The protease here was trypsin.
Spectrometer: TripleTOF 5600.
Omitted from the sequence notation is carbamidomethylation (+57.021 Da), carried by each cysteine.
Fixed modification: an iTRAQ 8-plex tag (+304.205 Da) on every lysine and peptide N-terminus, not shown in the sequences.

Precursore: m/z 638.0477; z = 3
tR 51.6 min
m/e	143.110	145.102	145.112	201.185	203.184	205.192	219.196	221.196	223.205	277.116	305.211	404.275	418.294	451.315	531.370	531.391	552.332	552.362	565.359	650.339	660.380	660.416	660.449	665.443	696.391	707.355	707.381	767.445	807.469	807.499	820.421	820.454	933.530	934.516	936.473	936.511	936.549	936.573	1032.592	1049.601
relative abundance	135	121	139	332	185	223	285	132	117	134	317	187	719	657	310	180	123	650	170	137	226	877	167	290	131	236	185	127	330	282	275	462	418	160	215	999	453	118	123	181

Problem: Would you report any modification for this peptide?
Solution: No, none to report.

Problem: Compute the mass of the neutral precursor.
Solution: That works out to 1911.121 Da: (m/z − 1.00728) × 3.

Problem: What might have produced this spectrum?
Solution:
* VMDGLLVIAMNK | 0.90

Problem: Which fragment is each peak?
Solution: y1+ = 451.315; b5+ = 820.454; b6+ = 933.530; tag ion = 305.211; b1+ = 404.275; b4+ = 707.381; y2+ = 565.359; b3+ = 650.339; y3+ = 696.391; y4+ = 767.445; b7+ = 1032.592

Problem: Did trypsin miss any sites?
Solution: Zero missed sites.

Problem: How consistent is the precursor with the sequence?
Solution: The m/z should be 638.0455 in theory, so the error is +3.4 ppm.